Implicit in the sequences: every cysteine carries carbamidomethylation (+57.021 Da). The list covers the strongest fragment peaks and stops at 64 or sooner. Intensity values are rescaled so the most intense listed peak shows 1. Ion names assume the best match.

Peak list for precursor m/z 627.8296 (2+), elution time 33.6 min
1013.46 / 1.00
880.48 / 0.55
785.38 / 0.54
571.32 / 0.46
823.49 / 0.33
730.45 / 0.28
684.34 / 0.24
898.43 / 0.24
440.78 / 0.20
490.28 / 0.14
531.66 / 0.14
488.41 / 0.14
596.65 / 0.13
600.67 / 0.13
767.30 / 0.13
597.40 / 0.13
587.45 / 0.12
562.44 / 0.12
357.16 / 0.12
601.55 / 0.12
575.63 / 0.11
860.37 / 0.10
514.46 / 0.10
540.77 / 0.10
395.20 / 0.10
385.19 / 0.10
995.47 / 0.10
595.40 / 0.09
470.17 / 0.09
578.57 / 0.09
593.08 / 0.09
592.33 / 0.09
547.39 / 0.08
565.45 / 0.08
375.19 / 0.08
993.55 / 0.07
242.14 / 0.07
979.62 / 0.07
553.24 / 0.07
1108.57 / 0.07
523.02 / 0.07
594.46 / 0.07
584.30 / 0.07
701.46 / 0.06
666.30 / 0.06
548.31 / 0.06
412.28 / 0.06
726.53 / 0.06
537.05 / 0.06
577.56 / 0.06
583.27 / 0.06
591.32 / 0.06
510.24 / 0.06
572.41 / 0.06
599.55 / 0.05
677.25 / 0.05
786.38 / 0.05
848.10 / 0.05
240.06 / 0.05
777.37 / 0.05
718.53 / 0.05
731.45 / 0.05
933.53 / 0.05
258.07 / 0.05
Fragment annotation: 242.14 b2, 357.16 b3, 395.20 y3, 470.17 b4, 510.24 y4, 553.24 b5-H2O, 562.44 y10-H2O^2, 571.32 b5, 572.41 b5 iso1, 666.30 y6-H2O, 684.34 y6, 767.30 y7-H2O, 785.38 y7, 786.38 y7 iso1, 860.37 b8, 898.43 y8, 933.53 a9, 995.47 y9-H2O, 1013.46 y9, 1108.57 b10
Call: LKDLTSSDTFK
Estimated probability: 99%
Alternative assignments: n/a
Elemental formula: C55H91N13O20
Error: -4.5 ppm
Bond coverage: 7 of 10
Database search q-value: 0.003
Residues whose order the peaks leave open: L1-K2, T9-F10

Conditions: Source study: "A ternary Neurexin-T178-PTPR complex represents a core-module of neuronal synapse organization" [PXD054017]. Organisms in this study: Mus musculus and Rattus norvegicus. Sample details: material: brain membrane fraction; treatment: affinity purification with anti-GBRG2; method: Orbitrap Elite, CID top10. Protease: trypsin. Fragment tolerance: 0.5 m/z.